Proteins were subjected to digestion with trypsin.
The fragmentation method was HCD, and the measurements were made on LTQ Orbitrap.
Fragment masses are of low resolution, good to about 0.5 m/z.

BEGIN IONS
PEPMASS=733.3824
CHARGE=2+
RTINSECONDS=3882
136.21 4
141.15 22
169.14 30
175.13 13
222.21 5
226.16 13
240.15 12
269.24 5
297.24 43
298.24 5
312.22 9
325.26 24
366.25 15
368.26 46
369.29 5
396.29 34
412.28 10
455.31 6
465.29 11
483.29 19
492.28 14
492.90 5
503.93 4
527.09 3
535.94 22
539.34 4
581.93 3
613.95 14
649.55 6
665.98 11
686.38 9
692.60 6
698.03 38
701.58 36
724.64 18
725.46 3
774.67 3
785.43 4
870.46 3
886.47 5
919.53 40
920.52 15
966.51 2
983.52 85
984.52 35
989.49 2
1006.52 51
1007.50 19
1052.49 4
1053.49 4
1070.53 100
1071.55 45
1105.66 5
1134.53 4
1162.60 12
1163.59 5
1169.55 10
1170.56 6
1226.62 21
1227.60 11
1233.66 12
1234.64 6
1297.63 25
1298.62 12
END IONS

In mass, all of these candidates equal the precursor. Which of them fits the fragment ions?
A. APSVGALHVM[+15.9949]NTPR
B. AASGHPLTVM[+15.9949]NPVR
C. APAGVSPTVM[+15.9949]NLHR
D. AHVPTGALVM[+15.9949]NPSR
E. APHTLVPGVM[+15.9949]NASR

C; APAGVSPTVM[+15.9949]NLHR. For the b and y ions, the match counts are 10 for A, 3 for B, 21 for C, 2 for D and 5 for E.

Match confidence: 99%
Identified fragments: {"141.15": "a2", "169.14": "b2", "175.13": "y1", "222.21": "b3-H2O", "240.15": "b3", "269.24": "a4", "297.24": "b4", "312.22": "y2", "368.26": "a5", "396.29": "b5", "455.31": "a6", "465.29": "b6-H2O", "483.29": "b6", "492.28": "y8++", "535.94": "y9++", "539.34": "y4", "613.95": "y11++", "649.55": "y12++", "686.38": "y5", "698.03": "y13++", "724.64": "parent-H2O++", "785.43": "y6", "886.47": "y7", "966.51": "y8-NH3", "983.52": "y8", "984.52": "y8 iso1", "1052.49": "y9-H2O", "1070.53": "y9", "1071.55": "y9 iso1", "1169.55": "y10", "1170.56": "y10 iso1", "1226.62": "y11", "1227.60": "y11 iso1", "1297.63": "y12", "1298.62": "y12 iso1"}